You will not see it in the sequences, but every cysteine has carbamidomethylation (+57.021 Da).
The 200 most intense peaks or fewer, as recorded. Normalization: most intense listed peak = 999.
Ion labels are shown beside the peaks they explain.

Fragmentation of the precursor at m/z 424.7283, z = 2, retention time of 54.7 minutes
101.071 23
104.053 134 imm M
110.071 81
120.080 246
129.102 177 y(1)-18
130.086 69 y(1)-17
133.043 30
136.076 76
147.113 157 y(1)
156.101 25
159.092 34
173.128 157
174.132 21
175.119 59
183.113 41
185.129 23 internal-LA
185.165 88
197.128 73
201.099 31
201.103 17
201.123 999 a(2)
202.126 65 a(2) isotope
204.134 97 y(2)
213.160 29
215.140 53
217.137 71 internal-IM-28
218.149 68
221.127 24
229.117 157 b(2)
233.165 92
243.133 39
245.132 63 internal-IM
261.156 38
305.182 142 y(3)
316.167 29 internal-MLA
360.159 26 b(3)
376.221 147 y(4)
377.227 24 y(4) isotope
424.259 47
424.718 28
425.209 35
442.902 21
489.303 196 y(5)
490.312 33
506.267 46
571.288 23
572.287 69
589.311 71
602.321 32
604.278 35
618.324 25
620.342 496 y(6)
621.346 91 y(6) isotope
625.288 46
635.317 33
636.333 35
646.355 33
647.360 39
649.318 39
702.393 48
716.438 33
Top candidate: DIMLATGK
P(correct): 99%
Monoisotopic mass: 847.4473 Da; Explained intensity: 60%

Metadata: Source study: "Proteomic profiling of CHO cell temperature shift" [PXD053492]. The sample derives from Cricetulus griseus. Sample details: strain: CHO-K1 (monoclonal antibody producing); material: cells; medium: SFM-II; treatment: 37 °C (no shift). The sample was digested using trypsin. Recorded with HCD fragmentation (instrument: Orbitrap Eclipse).